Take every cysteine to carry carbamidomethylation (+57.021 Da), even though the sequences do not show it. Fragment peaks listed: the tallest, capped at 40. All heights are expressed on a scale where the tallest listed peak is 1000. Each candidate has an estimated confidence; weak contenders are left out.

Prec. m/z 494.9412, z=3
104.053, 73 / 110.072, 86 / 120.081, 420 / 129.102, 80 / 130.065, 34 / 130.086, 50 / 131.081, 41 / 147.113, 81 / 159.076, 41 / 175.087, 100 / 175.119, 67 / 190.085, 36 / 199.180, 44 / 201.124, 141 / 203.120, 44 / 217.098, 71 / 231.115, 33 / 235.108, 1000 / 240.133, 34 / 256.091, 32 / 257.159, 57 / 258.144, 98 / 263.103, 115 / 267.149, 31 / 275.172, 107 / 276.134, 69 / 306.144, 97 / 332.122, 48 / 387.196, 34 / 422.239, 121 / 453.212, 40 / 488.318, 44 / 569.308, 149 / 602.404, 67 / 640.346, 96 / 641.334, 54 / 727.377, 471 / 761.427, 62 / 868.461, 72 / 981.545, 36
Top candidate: GTMVLINLTDLHR (85%)
Mods: none
Theoretical neutral mass: 1481.8024 Da
Precursor mass error: -0.4 ppm
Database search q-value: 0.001
Source protein: unspecific monooxygenase (Cyp2j11, Q3UNV2)
Protein positions: 400-412
Protein's organism: Mus musculus
Neutral mass: 1481.802 Da
Interpreted peaks:
175.119 y1
641.334 y5
868.461 y7
981.545 y8
159.076 b2
131.081 a2
104.053 imm. M
110.072 imm. H
Another precursor seems to contribute: DFSAFFQK/2 at m/z 495.24, with y1 147.113, b2 263.103, y2 275.172, y3 422.239, y4 569.308, y5 640.346, y6 727.377

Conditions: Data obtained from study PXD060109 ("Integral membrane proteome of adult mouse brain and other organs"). This sample is of Mus musculus origin. Sample conditions: genotype: wild type; material: kidney; extract: integral membrane fraction (carbonate-extracted); time: adult. Digested with trypsin.